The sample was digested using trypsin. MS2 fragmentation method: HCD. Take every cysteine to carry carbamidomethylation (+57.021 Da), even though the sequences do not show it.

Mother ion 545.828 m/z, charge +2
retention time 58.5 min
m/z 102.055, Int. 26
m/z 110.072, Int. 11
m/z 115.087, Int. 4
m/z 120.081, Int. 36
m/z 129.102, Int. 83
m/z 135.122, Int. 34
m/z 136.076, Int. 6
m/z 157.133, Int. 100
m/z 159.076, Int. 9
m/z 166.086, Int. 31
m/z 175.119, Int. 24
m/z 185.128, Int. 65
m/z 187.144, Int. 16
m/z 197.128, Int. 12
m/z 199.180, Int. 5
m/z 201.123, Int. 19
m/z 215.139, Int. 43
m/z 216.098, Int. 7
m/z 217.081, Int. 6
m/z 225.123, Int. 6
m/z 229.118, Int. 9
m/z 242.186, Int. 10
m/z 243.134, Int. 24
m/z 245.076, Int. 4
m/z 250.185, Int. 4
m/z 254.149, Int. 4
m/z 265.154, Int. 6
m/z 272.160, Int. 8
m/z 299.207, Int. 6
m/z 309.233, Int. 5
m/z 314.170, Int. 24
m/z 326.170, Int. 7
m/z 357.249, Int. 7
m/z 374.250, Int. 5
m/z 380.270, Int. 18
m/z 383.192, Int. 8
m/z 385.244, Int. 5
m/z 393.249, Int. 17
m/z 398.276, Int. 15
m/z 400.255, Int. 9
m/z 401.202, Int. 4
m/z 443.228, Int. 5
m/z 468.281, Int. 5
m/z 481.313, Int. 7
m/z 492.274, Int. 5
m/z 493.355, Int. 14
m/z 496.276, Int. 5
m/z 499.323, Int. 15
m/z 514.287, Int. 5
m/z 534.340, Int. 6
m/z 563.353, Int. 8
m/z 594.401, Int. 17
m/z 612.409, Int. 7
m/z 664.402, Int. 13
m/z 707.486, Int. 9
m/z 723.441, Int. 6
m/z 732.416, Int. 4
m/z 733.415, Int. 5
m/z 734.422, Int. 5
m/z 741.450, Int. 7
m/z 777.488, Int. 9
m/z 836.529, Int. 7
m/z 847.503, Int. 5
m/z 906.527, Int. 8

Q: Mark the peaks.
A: y1 at 166.086, y2 at 265.154, y3 at 393.249, y5 at 563.353, y6 at 664.402, y7 at 777.488, y8 at 906.527, b2 at 185.128, b3 at 314.170, a2 at 157.133, int. LTG-H2O at 254.149, int. LTG at 272.160, int. GLK at 299.207, int. LTGL at 385.244, int. GLKV at 398.276, int. TGLK at 400.255, int. ELTG at 401.202, E immonium at 102.055, F immonium at 120.081

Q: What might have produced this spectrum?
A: ALELTGLKVF
Estimated confidence: 99%

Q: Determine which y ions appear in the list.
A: y1, y2, y3, y5, y6, y7 and y8.

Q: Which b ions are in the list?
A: b2 and b3.

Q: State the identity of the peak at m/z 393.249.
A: m/z 393.249 is due to y3, that is, the last 3 residues (KVF), charge 1+.

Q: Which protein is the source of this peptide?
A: Nucleolin (Ncl, P09405), residues 365 to 374.